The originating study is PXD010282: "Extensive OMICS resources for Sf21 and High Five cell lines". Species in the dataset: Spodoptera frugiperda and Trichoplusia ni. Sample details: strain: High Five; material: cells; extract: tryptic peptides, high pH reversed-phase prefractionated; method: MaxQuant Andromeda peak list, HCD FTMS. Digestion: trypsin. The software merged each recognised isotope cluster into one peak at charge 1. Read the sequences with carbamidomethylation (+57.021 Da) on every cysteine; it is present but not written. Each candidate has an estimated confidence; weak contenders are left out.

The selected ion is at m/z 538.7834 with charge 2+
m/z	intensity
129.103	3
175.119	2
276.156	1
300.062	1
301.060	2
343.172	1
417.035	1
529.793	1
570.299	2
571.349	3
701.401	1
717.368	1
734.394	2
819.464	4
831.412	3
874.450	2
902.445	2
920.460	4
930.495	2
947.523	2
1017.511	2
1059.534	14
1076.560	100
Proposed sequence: RGENIFNAR
ID confidence: 90%
Chemical formula: C45H73N17O14; Theoretical neutral mass: 1075.5523 Da; Matched intensity: 76%; Bonds covered: 6 of 8; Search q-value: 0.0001; Precursor neutral mass: 1075.552 Da; Order taken from the database: G2-E3, N4-I5
Assigned peaks: 175.119 = y1, 343.172 = b3, 570.299 = b5, 717.368 = b6, 734.394 = y6, 831.412 = b7, 874.450 = a8, 902.445 = b8, 920.460 = y8, 1076.560 = precursor